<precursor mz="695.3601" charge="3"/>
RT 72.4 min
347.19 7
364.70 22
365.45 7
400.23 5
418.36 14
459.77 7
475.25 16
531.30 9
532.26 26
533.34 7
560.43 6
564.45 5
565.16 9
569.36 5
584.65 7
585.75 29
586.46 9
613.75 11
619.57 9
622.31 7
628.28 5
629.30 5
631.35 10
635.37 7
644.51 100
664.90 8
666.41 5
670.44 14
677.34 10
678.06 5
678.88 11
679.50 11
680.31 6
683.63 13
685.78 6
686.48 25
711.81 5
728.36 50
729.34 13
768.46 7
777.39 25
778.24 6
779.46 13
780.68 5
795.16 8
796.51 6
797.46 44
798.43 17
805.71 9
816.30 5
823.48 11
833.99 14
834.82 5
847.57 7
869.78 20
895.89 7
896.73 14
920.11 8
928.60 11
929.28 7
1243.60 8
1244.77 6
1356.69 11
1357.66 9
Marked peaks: 418.36 (y(4)) | 475.25 (y(5) +G) | 532.26 (y(6) +G) | 631.35 (y(7) +V) | 728.36 (y(8) +P) | 364.70 (y(8)^2+) | 644.51 (y(13)^2+) | 795.16 (y(16)^2+ +STL) | 928.60 (y(19)^2+ +PLG) | 797.46 (b(8)) | 565.16 (b(11)^2+ +PSF) | 1243.60 (b(12) +D) | 622.31 (b(12)^2+) | 1356.69 (b(13) +L) | 678.88 (b(13)^2+) | 777.39 (b(15)^2+ +PV) | 805.71 (b(16)^2+ +G) | 833.99 (b(17)^2+ +G) | 400.23 (y(4)-H2O) | 635.37 (y(13)-H2O^2+) | 666.41 (b(7)-H2O) | 779.46 (b(8)-H2O) | 796.51 (b(16)-H2O^2+) | 823.48 (y(17)^2+ or y(9)-H2O) | 533.34 (y(6) isotope) | 729.34 (y(8) isotope) | 798.43 (b(8) isotope) | 1244.77 (b(12) isotope) | 1357.66 (b(13) isotope)
Leading candidate: DLPLGSTLPSFDLPVGGGEGR [99%]
Mods: none
Monoisotopic mass: 2083.0586 Da
Intensity explained: 61%
Bonds covered: 10 of 20
Source protein: Alkyl hydroperoxide reductase (BAE27_14375, A0A1E7YTC9)
Observed mass: 2083.058 Da
Order taken from the database: D1-L2, P3-G5, S6-L8, P9-F11, G18-R21

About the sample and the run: The sample comes from Acidithiobacillus caldus. Sample conditions: strain: DSM 8584; genome: GCF_000175575.2; setting: axenic continuous culture, 38 °C; medium: Mackintosh basal salt medium with 5 mM potassium tetrathionate, pH 2.0. The peptides result from digestion with trypsin. Instrument: LTQ Orbitrap Elite, CID. Fragment tolerance: 0.5 m/z.